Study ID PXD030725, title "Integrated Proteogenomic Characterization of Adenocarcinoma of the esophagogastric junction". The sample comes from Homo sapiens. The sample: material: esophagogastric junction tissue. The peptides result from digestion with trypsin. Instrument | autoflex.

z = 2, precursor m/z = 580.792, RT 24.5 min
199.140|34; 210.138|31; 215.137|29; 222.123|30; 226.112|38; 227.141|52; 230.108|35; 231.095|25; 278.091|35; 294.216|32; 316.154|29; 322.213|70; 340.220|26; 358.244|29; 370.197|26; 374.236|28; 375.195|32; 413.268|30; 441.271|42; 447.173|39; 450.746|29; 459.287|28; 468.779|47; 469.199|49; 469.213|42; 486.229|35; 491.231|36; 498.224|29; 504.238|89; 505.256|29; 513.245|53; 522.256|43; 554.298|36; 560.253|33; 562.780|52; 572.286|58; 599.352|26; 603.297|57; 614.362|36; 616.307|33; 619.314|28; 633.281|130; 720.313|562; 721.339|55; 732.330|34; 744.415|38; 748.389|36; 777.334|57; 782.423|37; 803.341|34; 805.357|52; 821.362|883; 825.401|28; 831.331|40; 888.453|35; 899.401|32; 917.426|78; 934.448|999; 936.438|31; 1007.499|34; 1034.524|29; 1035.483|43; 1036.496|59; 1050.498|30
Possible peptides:
- [Delta:H(2)C(2)]-VTLTSEEEAR (80%)
Precursor neutral mass: 1159.569 Da
Matched peaks:
a2: 199.140
internal TL: 215.137
b2: 227.141
b3-18: 322.213
b3: 340.220
y3: 375.195
b4: 441.271
internal TSEE: 447.173
y4-18: 486.229
y4: 504.238
prec-17(2+): 572.286
y5: 633.281
y6: 720.313
y7-18: 803.341
y7: 821.362
y8-17: 917.426
y8: 934.448
y9: 1035.483